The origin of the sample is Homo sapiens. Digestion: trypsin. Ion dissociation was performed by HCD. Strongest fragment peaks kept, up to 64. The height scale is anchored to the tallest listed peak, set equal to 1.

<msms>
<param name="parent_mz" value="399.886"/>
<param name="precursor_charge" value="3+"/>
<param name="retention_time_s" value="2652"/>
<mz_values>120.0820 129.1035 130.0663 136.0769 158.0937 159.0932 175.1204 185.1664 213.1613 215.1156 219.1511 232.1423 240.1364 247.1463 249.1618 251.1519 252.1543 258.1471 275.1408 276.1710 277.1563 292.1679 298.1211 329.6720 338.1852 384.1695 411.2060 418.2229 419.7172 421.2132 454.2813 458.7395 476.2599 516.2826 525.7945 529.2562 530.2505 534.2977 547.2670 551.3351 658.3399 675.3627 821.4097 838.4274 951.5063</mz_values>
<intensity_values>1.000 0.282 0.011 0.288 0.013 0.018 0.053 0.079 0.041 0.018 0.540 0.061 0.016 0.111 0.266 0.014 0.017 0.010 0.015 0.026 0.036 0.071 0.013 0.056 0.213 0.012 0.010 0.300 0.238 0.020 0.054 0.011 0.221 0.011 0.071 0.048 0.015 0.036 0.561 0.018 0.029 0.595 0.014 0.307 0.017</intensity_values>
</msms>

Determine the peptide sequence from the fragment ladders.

The precursor's neutral mass is 1196.636 Da, given m/z 399.886 and charge 3+.

y series, C-terminal residue first, counted from water plus a proton (19.018):
y1 175.1204: +156.1026 = R
y2 232.1423: +57.0219 = G
y3 418.2229: +186.0806 = W
y4 547.2670: +129.0441 = E
y5 675.3627: +128.0957 = K
y6 838.4274: +163.0647 = Y
y7 951.5063: +113.0789 = L/I
From: last y ion; to: whole peptide (MH+); difference: 246.14 = maybe F + V; order not shown

Combined: <246.14>LYKEWGR. These steps give only the mass of each gap. Leu and Ile weigh the same, so both are written L.

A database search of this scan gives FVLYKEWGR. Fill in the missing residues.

Gap 246.14 -> FV (246.137)
The whole peptide comes to 1196.634 Da, against 1196.636 measured.

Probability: 99%
Explained peaks:
ion	m/z
immonium F	120.0820
immonium Y	136.0769
y1-NH3	158.0937
immonium W	159.0932
y1	175.1204
VL-CO internal	185.1664
VL internal	213.1613
y2-NH3	215.1156
a2	219.1511
y2	232.1423
KE-H2O internal	240.1364
b2	247.1463
LY-CO internal	249.1618
KE internal	258.1471
LY internal	277.1563
YK internal	292.1679
y5-NH3²⁺	329.6720
y5²⁺	338.1852
y6-NH3²⁺	411.2060
y3	418.2229
y6²⁺	419.7172
YKE internal	421.2132
y7²⁺	476.2599
y8²⁺	525.7945
y4-H2O	529.2562
LYKE internal	534.2977
y4	547.2670
y5-NH3	658.3399
y5	675.3627
y6	838.4274
y7	951.5063